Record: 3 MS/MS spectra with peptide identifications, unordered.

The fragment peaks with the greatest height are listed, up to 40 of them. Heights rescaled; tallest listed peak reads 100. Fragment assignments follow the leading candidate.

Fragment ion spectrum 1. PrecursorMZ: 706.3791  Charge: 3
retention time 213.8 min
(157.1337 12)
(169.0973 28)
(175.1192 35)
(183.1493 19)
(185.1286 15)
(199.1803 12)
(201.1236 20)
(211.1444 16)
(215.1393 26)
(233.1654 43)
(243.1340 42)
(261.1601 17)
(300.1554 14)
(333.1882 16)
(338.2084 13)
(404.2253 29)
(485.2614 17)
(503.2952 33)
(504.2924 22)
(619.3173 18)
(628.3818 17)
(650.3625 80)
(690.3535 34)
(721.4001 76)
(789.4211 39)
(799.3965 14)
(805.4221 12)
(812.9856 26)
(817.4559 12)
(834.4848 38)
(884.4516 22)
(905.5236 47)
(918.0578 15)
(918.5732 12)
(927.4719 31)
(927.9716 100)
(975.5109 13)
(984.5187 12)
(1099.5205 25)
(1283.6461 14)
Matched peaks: 175.1192 (y1) | 333.1882 (y3) | 404.2253 (y4) | 503.2952 (y5) | 650.3625 (y6) | 721.4001 (y7) | 834.4848 (y8) | 905.5236 (y9) | 243.1340 (b2) | 485.2614 (b4) | 1099.5205 (b11) | 1283.6461 (b13) | 817.4559 (y8-17) | 338.2084 (b3-18) | 215.1393 (a2) | 157.1337 (int. IA-28) | 185.1286 (int. IA)
Suggested sequence: ELIEPTSGNTGIALAFVAASR, probability 0.99
Precursor neutral mass: 2116.115 Da

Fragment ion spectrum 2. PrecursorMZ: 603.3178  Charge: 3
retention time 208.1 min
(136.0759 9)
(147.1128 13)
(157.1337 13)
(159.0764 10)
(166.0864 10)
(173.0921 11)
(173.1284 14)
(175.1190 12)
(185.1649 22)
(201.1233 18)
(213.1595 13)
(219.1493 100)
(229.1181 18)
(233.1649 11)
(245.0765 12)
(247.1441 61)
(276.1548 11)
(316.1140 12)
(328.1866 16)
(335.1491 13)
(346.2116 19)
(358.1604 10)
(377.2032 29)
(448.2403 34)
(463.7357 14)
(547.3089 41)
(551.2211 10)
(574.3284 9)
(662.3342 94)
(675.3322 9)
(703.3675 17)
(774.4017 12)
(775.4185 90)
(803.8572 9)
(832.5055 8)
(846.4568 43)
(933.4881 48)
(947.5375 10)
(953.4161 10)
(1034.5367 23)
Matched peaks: 147.1128 (y1) | 276.1548 (y2) | 377.2032 (y3) | 448.2403 (y4) | 547.3089 (y5) | 662.3342 (y6) | 775.4185 (y7) | 846.4568 (y8) | 933.4881 (y9) | 1034.5367 (y10) | 247.1441 (b2) | 346.2116 (b3) | 574.3284 (b5) | 703.3675 (b6) | 774.4017 (b7) | 219.1493 (a2) | 159.0764 (int. SA) | 173.0921 (int. AT) | 185.1649 (int. VL-28) | 201.1233 (int. LD-28) | 213.1595 (int. VL) | 229.1181 (int. LD) | 245.0765 (int. DE) | 316.1140 (int. DEA) | 328.1866 (int. VLD) | 358.1604 (int. LDE)
Suggested sequence: FVVLDEATSALDVATEK, probability 0.99
Precursor neutral mass: 1806.932 Da

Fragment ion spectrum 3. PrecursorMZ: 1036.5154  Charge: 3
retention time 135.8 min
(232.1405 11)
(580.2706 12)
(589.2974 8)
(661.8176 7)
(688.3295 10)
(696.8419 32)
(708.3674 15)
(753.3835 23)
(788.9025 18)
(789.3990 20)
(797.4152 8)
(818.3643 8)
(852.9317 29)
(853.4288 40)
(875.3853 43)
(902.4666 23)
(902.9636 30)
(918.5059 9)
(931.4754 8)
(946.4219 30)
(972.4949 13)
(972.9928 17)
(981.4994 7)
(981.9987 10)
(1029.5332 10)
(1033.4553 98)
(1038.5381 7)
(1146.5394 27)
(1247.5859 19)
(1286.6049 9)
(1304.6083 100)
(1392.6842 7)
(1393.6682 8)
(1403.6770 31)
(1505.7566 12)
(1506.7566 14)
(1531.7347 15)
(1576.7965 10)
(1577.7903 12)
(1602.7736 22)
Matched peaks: 232.1405 (y2) | 589.2974 (y5) | 818.3643 (y7) | 875.3853 (y8) | 946.4219 (y9) | 1033.4553 (y10) | 1146.5394 (y11) | 1247.5859 (y12) | 1304.6083 (y13) | 1403.6770 (y14) | 1531.7347 (y15) | 1602.7736 (y16) | 580.2706 (b5) | 708.3674 (b6) | 918.5059 (b8) | 1392.6842 (b13) | 696.8419 (b13(2+)) | 1505.7566 (b14) | 753.3835 (b14(2+)) | 1576.7965 (b15) | 788.9025 (b15(2+)) | 852.9317 (b16(2+)) | 902.4666 (b17(2+)) | 981.4994 (b19(2+)) | 1286.6049 (y13-18) | 688.3295 (b13-17(2+)) | 972.4949 (b19-18(2+)) | 972.9928 (b19-17(2+)) | 1029.5332 (b20-17(2+)) | 789.3990 (b15(2+) isotope) | 853.4288 (b16(2+) isotope) | 902.9636 (b17(2+) isotope) | 981.9987 (b19(2+) isotope) | 1506.7566 (b14 isotope) | 1577.7903 (b15 isotope)
Suggested sequence: IEEHAKPISDSNAIAQVGTISAGNDEEVGR, probability 0.99
Precursor neutral mass: 3106.524 Da

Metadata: Digest: trypsin. Note that the data were acquired on Q Exactive with HCD fragmentation.